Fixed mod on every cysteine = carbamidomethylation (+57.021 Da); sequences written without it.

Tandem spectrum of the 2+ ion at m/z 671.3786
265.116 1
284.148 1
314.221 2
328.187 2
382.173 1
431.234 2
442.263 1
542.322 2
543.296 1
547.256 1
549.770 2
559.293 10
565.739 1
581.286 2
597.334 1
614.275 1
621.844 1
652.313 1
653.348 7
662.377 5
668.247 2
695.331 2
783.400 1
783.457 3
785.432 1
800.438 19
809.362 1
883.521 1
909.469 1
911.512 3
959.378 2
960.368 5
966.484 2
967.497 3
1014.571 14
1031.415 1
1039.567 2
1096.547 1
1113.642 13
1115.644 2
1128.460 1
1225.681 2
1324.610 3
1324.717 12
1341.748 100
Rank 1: VEVK[+86.0368]QLQQQR 0.90
PTMs: hydroxyisobutyrylation on K4; Theoretical neutral mass: 1340.7412 Da; Share of listed intensity explained: 77%; Bond coverage: 7 of 9; Source protein: Early endosome antigen 1 (Eea1, Q8BL66); Residues: 393-402; Stretches of unproven order: Q5-L6, Q9-R10
Annotated peaks:
- 328.187: b3+
- 431.234: y3+
- 442.263: int. VK[+86.0368]Q
- 542.322: b4+
- 559.293: y4+
- 621.844: y9++
- 653.348: b5-NH3+
- 662.377: parent-H2O++
- 783.400: y6-NH3+
- 783.457: b6+
- 800.438: y6+
- 883.521: a7+
- 911.512: b7+
- 1014.571: y7+
- 1039.567: b8+
- 1113.642: y8+
- 1341.748: parent+

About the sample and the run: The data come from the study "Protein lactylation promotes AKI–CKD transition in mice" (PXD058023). Material from Mus musculus was analysed. Experimental condition: material: kidney. Digestion of the proteins employed trypsin. Instrument used: timsTOF Pro. Fragments with a clear isotope pattern were recalculated as singly charged ions.